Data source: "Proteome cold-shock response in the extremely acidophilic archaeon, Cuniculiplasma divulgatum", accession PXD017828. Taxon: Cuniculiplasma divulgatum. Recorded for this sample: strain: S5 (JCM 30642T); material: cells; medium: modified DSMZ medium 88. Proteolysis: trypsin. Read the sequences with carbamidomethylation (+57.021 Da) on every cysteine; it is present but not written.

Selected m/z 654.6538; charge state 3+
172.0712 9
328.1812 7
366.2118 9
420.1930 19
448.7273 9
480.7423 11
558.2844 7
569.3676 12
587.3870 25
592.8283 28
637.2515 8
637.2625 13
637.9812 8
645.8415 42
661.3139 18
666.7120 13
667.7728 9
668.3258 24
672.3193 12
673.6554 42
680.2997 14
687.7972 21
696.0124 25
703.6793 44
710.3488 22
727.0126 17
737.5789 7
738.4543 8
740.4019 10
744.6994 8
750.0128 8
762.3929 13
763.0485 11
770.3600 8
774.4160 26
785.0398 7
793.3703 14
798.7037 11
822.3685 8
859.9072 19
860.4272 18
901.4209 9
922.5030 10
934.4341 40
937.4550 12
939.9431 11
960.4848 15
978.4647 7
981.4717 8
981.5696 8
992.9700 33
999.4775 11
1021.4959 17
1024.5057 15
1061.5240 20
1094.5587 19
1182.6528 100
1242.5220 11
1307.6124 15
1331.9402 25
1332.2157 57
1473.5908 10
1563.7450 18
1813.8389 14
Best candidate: VAEVNSDSVTPILSMEDR
Estimated confidence: about even
Not ruled out: none found
Measured neutral mass: 1960.940 Da
Ions assigned:
480.74 y8^2
637.26 y5
901.42 b9
960.48 y8
981.47 precursor^2
1061.52 y9
1563.75 y14